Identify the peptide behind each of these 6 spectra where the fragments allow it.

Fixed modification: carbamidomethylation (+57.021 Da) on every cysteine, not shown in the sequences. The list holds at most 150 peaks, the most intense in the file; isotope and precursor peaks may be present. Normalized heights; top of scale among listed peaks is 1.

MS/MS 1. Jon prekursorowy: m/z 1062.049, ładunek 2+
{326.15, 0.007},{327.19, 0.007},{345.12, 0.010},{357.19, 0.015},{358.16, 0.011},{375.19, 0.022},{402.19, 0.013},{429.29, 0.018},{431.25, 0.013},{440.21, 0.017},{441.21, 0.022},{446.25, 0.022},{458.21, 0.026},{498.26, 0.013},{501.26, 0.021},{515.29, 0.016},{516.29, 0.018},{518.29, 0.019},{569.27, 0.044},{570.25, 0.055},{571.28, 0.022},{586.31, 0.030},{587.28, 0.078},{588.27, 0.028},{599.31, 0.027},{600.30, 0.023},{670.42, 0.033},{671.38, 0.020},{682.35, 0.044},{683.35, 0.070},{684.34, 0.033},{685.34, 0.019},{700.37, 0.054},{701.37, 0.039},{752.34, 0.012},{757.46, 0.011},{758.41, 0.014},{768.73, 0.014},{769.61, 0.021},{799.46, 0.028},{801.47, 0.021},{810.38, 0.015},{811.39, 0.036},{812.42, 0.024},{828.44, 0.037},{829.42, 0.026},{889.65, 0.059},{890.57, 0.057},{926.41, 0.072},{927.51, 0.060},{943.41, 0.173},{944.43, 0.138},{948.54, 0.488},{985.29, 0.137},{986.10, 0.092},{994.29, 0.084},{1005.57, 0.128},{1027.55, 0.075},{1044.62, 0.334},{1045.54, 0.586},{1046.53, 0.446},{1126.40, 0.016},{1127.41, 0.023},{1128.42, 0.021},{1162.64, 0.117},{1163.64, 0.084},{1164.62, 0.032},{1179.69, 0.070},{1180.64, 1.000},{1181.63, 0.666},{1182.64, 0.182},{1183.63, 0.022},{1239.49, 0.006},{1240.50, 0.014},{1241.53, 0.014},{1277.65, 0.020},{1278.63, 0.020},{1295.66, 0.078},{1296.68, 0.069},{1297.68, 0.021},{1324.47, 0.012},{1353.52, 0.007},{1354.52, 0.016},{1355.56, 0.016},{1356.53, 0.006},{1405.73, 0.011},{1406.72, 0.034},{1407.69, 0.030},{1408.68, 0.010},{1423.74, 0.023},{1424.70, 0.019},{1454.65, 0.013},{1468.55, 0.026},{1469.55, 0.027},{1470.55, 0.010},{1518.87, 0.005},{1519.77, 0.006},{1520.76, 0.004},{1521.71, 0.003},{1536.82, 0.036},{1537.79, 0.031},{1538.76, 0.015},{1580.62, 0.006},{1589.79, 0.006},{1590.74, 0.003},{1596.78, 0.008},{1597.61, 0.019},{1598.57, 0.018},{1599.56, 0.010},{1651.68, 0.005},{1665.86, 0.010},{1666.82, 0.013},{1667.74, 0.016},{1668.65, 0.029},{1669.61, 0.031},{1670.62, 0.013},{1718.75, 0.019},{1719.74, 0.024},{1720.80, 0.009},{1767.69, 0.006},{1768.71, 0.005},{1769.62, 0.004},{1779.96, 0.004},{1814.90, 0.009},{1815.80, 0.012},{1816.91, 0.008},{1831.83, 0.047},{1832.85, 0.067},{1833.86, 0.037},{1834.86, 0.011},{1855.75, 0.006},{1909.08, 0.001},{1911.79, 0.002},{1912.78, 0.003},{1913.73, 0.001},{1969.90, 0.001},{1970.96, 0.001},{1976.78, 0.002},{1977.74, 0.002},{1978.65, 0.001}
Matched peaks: 670.42: y5 | 799.46: y6 +E | 1180.64: y10 | 1295.66: y11 +D | 1423.74: y12 +Q | 1536.82: y13 +L | 458.21: b4 | 587.28: b5 +E | 700.37: b6 +L | 828.44: b7 +Q | 943.41: b8 +D | 1831.83: b16 | 985.29: b17++ +H | 1162.64: y10-H2O | 1277.65: y11-H2O | 1406.72: y12-NH3 | 441.21: b4-NH3 | 569.27: b5-H2O | 570.25: b5-NH3 | 682.35: b6-H2O | 683.35: b6-NH3 | 811.39: b7-NH3 | 926.41: b8-NH3 | 571.28: b5-NH3 isotope | 588.27: b5 isotope | 684.34: b6-NH3 isotope | 812.42: b7-NH3 isotope | 829.42: b7 isotope | 1163.64: y10-H2O isotope | 1181.63: y10 isotope | 1407.69: y12-NH3 isotope | 1424.70: y12 isotope | 1537.79: y13 isotope
Assignment: NTELELQDPGQVEK(+8)EIHK(+8)
Probability: 0.98
Not ruled out: -

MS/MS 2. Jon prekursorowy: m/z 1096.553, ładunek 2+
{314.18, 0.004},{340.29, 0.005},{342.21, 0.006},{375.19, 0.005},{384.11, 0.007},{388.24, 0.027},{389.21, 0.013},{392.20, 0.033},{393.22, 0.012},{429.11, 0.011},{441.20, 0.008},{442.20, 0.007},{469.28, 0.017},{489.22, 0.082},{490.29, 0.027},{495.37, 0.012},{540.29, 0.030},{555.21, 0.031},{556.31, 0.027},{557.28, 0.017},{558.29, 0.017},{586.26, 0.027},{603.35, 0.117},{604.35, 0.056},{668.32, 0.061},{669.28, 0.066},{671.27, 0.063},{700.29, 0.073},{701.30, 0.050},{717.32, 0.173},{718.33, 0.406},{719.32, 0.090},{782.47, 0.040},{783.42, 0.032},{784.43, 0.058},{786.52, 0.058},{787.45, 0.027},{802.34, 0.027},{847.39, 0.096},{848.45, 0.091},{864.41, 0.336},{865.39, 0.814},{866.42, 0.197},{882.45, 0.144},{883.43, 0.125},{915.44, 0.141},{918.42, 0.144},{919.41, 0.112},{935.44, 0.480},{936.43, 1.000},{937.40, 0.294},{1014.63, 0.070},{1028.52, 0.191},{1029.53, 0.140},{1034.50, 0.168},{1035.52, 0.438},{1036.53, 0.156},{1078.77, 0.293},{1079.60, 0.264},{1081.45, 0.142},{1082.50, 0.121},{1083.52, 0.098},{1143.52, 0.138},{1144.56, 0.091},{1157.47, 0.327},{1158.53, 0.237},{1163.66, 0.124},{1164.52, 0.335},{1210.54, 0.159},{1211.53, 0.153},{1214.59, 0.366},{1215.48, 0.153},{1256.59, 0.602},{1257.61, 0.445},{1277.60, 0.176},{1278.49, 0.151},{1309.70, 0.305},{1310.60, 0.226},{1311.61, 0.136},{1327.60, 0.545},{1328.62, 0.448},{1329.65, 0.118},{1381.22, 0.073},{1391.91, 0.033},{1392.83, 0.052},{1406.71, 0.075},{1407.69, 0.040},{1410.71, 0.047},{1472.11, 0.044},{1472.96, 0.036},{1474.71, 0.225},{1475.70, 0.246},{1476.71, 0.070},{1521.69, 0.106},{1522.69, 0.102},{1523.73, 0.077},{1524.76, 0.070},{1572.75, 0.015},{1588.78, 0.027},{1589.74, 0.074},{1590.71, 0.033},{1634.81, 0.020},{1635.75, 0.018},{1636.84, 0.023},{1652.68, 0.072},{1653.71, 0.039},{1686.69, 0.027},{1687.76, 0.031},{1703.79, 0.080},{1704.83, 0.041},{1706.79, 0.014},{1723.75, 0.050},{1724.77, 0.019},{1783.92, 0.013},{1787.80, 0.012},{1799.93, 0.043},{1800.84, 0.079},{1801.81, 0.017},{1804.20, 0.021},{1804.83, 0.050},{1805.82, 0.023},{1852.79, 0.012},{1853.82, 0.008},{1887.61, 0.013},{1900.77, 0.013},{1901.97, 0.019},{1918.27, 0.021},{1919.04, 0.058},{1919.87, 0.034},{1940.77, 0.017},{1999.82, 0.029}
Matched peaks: 388.24: y3 +NVR | 489.22: y4 +T | 718.33: y6 +NN(deam) | 865.39: y7 +F | 936.43: y8 +A | 1035.52: y9 +V | 1164.52: y10 +E | 1277.60: y11 +L | 1406.71: y12 +E | 1521.69: y13 +D | 1652.68: y14 +M | 1723.75: y15 +A | 469.28: b4 | 540.29: b5 +A | 671.27: b6 +M | 786.52: b7 +D | 915.44: b8 +E | 1028.52: b9 +L | 1157.47: b10 +E | 1256.59: b11 +V | 1327.60: b12 +A | 1474.71: b13 +F | 1588.78: b14 +N | 1703.79: b15 +N(deam) | 1804.83: b16 +T | 586.26: y5-H2O | 700.29: y6-H2O | 847.39: y7-H2O | 918.42: y8-H2O | 1634.81: y14-H2O | 1309.70: b12-H2O | 1686.69: b15-NH3 | 1787.80: b16-NH3 | 490.29: y4 isotope | 719.32: y6 isotope | 787.45: b7 isotope | 866.42: y7 isotope | 937.40: y8 isotope | 1029.53: b9 isotope | 1036.53: y9 isotope | 1158.53: b10 isotope | 1257.61: b11 isotope | 1278.49: y11 isotope | 1310.60: b12-H2O isotope | 1328.62: b12 isotope | 1407.69: y12 isotope | 1475.70: b13 isotope | 1522.69: y13 isotope | 1653.71: y14 isotope | 1687.76: b15-NH3 isotope | 1704.83: b15 isotope | 1724.77: y15 isotope | 1805.82: b16 isotope
Assignment: LLLEAMDELEVAFNN(deam)TNVR
Probability: 0.60
Not ruled out: LLLEAMDELEVAFN(deam)NTNVR, 0.35

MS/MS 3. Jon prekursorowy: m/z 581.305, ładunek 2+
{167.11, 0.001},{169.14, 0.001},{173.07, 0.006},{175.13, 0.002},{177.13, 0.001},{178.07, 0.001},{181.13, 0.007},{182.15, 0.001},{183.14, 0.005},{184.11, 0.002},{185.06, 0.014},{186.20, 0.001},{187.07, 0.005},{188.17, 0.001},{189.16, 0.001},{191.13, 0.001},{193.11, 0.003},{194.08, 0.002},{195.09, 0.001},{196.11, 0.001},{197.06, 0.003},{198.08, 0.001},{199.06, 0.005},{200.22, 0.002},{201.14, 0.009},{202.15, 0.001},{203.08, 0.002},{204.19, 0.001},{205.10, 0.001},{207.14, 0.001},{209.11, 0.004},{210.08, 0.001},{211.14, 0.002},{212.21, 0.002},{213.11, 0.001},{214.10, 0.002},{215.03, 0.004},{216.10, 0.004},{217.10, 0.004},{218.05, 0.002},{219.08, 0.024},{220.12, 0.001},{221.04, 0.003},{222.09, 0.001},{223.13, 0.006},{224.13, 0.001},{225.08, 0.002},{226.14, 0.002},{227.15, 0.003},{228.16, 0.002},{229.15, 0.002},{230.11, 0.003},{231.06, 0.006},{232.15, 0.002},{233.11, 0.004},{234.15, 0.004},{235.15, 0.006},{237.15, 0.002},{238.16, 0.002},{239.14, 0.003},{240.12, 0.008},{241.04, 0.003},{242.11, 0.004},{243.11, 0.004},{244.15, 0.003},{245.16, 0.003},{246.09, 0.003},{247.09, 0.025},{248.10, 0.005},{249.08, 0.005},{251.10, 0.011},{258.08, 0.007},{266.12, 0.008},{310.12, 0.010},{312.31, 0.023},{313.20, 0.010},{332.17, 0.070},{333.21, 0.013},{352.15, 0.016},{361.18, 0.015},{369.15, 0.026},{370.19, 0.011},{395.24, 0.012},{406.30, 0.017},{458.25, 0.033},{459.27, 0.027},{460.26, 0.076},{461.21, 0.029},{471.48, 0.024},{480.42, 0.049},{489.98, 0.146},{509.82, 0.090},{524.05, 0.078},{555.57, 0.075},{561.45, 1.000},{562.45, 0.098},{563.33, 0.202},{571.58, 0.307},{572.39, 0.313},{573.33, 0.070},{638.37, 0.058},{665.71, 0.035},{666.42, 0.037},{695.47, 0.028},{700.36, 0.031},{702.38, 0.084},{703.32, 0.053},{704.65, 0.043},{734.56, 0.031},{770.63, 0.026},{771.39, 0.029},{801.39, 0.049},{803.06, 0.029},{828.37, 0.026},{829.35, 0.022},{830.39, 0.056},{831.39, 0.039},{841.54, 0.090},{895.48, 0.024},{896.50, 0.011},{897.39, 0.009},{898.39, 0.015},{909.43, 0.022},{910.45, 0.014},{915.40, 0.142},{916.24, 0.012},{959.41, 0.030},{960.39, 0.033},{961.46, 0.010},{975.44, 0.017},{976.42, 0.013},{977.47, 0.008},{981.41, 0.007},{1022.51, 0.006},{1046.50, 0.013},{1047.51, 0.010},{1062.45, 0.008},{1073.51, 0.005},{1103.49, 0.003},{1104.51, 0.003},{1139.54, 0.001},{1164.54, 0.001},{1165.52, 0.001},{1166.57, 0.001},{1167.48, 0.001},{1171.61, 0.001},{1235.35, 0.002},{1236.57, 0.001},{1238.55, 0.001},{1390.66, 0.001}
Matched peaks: 801.39: y6 | 915.40: y7 +N | 458.25: y7++ | 247.09: b2 +VF | 219.08: a2 | 572.39: p-H2O++ | 916.24: y7 isotope
Assignment: VFNYNTLER(+6)
Probability: 0.40
Not ruled out: other, 0.60

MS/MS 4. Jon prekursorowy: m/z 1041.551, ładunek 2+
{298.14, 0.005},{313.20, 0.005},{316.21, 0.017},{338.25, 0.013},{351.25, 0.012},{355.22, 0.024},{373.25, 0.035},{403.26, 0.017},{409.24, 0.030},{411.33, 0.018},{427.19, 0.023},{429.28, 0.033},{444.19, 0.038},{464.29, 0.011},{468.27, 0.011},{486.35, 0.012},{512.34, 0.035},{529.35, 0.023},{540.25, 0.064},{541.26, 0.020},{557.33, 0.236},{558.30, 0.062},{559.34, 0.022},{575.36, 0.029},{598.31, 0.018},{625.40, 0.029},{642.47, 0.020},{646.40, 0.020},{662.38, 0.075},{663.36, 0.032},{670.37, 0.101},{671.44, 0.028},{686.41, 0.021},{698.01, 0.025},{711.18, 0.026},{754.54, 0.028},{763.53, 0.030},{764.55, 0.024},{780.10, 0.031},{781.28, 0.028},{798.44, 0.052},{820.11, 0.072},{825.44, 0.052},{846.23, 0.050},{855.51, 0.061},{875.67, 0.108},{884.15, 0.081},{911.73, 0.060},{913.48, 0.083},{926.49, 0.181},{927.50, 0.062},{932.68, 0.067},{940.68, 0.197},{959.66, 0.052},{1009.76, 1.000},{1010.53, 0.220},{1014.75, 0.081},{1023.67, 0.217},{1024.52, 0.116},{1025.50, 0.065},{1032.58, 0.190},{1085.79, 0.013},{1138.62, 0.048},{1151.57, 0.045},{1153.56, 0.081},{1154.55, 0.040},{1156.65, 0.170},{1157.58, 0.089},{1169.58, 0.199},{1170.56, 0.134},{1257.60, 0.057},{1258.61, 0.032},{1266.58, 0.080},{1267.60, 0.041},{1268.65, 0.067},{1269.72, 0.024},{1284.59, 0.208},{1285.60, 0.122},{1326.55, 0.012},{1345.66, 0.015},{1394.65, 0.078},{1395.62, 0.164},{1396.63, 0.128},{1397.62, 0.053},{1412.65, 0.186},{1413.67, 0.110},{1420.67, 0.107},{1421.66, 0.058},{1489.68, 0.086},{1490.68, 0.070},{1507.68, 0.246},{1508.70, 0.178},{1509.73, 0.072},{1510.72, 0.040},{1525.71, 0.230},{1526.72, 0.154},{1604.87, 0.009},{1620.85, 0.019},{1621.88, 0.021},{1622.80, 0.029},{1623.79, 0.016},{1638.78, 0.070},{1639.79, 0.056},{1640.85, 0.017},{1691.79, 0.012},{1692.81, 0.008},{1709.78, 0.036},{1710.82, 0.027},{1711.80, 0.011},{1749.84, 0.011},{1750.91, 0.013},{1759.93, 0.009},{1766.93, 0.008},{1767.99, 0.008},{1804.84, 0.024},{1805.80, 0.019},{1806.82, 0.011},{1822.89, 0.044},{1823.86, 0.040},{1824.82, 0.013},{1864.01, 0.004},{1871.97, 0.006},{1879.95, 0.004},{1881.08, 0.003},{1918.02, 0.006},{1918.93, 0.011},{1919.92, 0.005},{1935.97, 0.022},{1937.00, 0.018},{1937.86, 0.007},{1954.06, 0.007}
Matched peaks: 373.25: y3 +LLK | 575.36: y4 +W(ox) | 662.38: y5 +S | 825.44: y6 +Y | 926.49: y7 +T | 1169.58: y9 +KD | 1284.59: y10 +D | 1412.65: y11 +Q | 1525.71: y12 +L | 763.53: y12++ | 1638.78: y13 +L | 820.11: y13++ | 884.15: y14++ +Q | 940.68: y15++ +L | 444.19: b4 | 670.37: b6 +LL | 798.44: b7 +Q | 913.48: b8 +D | 1156.65: b10 +KD | 1257.60: b11 +T | 1420.67: b12 +Y | 1507.68: b13 +S | 1709.78: b14 +W(ox) | 1822.89: b15 +L | 1935.97: b16 +L | 355.22: y3-H2O | 1151.57: y9-H2O | 1266.58: y10-H2O | 1394.65: y11-H2O | 1395.62: y11-NH3 | 1621.88: y13-NH3 | 427.19: b4-NH3 | 540.25: b5-NH3 | 1138.62: b10-H2O | 1489.68: b13-H2O | 1804.84: b15-H2O | 529.35: a5 | 557.33: b5 or y4-H2O | 1032.58: p-H2O++ | 541.26: b5-NH3 isotope | 663.36: y5 isotope | 671.44: b6 isotope | 927.50: y7 isotope | 1157.58: b10 isotope | 1170.56: y9 isotope | 1258.61: b11 isotope | 1285.60: y10 isotope | 1396.63: y11-NH3 isotope | 1413.67: y11 isotope | 1421.66: b12 isotope | 1526.72: y12 isotope | 1639.79: y13 isotope | 1710.82: b14 isotope | 1823.86: b15 isotope | 1937.00: b16 isotope
Assignment: AMLQLLQDKDTYSW(ox)LLK
Probability: 0.75
Not ruled out: other, 0.25

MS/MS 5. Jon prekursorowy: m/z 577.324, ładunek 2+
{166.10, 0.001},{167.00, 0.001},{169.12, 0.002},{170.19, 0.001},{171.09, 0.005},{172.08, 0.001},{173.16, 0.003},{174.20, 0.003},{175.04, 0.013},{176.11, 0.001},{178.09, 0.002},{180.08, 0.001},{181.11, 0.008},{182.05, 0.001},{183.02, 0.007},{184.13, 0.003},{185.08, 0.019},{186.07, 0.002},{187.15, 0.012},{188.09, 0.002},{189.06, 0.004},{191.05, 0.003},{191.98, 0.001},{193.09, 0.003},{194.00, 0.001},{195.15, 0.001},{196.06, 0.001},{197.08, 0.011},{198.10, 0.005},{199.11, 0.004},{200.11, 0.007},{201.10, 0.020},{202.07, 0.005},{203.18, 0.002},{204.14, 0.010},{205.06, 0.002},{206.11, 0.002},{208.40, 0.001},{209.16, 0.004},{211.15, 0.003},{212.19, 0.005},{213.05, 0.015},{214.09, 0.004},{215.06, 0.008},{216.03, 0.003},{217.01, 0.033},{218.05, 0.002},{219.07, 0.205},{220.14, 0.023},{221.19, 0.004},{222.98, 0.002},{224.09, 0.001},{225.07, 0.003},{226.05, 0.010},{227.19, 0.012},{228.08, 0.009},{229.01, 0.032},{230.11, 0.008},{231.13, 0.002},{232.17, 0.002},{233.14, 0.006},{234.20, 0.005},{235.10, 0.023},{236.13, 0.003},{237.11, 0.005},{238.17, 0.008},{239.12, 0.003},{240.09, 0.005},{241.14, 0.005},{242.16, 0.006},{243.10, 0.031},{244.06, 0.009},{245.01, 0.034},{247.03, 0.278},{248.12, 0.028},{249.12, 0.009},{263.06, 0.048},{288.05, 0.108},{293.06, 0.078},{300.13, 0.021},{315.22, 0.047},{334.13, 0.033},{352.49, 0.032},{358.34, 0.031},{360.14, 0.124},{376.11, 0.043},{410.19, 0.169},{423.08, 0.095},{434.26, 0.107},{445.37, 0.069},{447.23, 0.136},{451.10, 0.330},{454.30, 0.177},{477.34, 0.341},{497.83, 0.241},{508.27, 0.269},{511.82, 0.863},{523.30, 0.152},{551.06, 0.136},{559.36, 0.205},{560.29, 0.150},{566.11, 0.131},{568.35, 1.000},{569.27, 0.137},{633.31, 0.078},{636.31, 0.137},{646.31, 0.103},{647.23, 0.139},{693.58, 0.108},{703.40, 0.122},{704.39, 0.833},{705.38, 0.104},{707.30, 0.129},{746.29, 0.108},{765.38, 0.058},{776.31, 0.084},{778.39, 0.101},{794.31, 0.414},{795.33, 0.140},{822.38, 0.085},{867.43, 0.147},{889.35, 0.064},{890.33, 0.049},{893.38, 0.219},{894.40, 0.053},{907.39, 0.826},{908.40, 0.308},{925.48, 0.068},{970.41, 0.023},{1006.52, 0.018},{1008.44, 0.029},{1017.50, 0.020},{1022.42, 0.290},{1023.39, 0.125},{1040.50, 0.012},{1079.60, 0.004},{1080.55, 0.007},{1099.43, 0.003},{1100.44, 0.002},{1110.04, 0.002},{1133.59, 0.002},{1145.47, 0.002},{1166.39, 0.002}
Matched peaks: 376.11: y3 +DEL | 508.27: y4 +K(+4) | 707.30: y6 +QA | 794.31: y7 +S | 907.39: y8 +L | 454.30: y8++ | 247.03: b2 +FV | 360.14: b3 +L | 447.23: b4 +S | 646.31: b6 +QA | 778.39: b7 +K(+4) | 893.38: b8 +D | 1022.42: b9 +E | 511.82: b9++ | 243.10: y2-H2O | 776.31: y7-H2O | 889.35: y8-H2O | 229.01: b2-H2O | 219.07: a2 | 568.35: p-H2O++ | 795.33: y7 isotope | 894.40: b8 isotope | 908.40: y8 isotope | 1023.39: b9 isotope
Assignment: FVLSQAK(+4)DEL
Probability: 0.99
Not ruled out: -

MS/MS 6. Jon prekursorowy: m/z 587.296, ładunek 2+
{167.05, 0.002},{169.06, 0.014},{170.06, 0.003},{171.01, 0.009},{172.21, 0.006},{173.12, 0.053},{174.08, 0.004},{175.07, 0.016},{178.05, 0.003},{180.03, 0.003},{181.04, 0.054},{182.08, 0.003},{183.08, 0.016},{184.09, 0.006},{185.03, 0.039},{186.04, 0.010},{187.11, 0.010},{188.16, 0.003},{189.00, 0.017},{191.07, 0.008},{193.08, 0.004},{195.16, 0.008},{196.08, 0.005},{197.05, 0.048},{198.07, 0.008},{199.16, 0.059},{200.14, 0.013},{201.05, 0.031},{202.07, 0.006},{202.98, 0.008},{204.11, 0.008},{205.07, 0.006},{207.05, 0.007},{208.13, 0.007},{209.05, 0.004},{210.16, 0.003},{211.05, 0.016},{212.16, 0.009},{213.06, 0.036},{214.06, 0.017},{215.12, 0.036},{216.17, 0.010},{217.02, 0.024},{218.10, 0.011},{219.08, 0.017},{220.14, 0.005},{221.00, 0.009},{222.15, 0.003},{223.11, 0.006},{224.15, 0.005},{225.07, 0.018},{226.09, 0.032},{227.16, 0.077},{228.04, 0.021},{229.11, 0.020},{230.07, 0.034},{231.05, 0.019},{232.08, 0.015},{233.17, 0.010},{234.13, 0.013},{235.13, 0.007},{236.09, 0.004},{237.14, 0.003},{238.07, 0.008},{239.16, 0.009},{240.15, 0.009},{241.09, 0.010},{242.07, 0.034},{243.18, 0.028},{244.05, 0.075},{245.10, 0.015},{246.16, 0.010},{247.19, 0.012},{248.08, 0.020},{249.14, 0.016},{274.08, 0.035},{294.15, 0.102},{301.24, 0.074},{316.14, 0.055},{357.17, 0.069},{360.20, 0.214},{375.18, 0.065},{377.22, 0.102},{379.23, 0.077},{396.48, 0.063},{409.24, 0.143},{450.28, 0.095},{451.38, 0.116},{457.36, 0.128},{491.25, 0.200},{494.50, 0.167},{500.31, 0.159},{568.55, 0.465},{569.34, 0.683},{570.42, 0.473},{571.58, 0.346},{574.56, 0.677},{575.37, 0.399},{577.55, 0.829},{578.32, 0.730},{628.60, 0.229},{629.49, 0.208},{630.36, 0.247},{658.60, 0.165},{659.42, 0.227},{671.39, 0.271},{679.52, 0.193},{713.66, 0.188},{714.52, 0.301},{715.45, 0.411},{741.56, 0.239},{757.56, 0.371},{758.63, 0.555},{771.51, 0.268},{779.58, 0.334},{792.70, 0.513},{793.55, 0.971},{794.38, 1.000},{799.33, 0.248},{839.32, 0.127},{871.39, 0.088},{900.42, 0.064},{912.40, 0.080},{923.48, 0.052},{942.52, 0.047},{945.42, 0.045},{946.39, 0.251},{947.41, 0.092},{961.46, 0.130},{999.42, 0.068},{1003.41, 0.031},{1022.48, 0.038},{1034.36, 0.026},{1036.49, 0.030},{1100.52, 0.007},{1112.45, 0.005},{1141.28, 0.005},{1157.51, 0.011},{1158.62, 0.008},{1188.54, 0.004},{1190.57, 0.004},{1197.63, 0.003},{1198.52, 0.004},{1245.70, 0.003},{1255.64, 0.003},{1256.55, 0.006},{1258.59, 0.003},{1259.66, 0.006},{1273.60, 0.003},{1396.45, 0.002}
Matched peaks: 181.04: y1 +R(+6) | 294.15: y2 +I | 409.24: y3 +D | 671.39: y5 +DF | 799.33: y6 +Q | 912.40: y7 +L | 999.42: y8 +S | 500.31: y8++ | 375.18: b4 | 491.25: y8-H2O++ | 244.05: b3-H2O | 357.17: b4-H2O
Assignment: SSSLQDFDIR(+6)
Probability: 0.65
Not ruled out: other, 0.35

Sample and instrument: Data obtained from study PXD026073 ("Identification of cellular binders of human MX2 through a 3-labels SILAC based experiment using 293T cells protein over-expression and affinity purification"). This sample is of Homo sapiens origin. The study searches for cellular proteins that bind the interferon-induced antiviral protein MX2 in human 293T cells. Tagged MX2, MX1, the MX2 R11-13A mutant, GFP or GFP fused to the MX2 amino-terminal domain, or empty vector were over-expressed in cells labelled by 3-plex SILAC, affinity purified, pooled and compared by binding protein ratios. The protein sample was treated with trypsin for digestion. Mass spectrometer used: LTQ Orbitrap Velos. Fragment tolerance: 0.5 m/z.